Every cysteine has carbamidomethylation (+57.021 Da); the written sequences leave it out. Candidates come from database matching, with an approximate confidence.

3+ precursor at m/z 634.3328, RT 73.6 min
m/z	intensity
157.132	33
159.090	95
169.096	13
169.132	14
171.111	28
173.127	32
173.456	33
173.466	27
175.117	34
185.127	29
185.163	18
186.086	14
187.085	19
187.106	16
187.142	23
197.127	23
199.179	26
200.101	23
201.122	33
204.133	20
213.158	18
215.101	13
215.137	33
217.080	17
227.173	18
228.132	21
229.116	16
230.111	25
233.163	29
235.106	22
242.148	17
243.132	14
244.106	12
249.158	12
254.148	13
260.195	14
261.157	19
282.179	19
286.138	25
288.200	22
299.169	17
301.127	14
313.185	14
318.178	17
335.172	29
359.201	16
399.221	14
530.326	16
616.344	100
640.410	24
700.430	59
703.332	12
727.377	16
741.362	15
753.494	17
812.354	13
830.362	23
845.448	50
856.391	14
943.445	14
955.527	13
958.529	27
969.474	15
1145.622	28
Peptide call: GGWTDVDVIITQPAIMGK (90%)
Precursor mass error: +0.1 ppm
Explained intensity: 29%
Bonds covered: 7 of 17
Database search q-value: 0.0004
Neutral mass: 1899.977 Da
Matched peaks:
157.132	33	?
159.090	95	immonium W
169.096	13	?
169.132	14	?
171.111	28	?
173.127	32	?
173.456	33	?
173.466	27	?
175.117	34	?
185.127	29	?
185.163	18	?
186.086	14	?
187.085	19	?
187.106	16	y2-17
187.142	23	?
197.127	23	?
199.179	26	?
200.101	23	?
201.122	33	?
204.133	20	y2
213.158	18	?
215.101	13	?
215.137	33	?
217.080	17	?
227.173	18	?
228.132	21	?
229.116	16	?
230.111	25	?
233.163	29	?
235.106	22	?
242.148	17	?
243.132	14	?
244.106	12	?
249.158	12	?
254.148	13	?
260.195	14	?
261.157	19	?
282.179	19	internal-PAI
286.138	25	?
288.200	22	?
299.169	17	?
301.127	14	b3
313.185	14	?
318.178	17	?
335.172	29	y3
359.201	16	?
399.221	14	?
530.326	16	?
616.344	100	y6
640.410	24	?
700.430	59	?
703.332	12	?
727.377	16	y7-17
741.362	15	?
753.494	17	?
812.354	13	b8-18
830.362	23	b8
845.448	50	y8
856.391	14	?
943.445	14	b9
955.527	13	?
958.529	27	y9
969.474	15	?
1145.622	28	?

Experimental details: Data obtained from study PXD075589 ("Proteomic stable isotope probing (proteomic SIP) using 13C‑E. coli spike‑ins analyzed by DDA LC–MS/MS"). Conditions of this sample: organism: mouse gut microbiome with Escherichia coli spike-in; material: feces peptides spiked with E. coli peptides; treatment: 13C-labeled E. coli peptide spike-in; dose: 50 atom% 13C. Protease used: trypsin. The mass spectrometer used was Orbitrap Fusion, with HCD as the fragmentation method.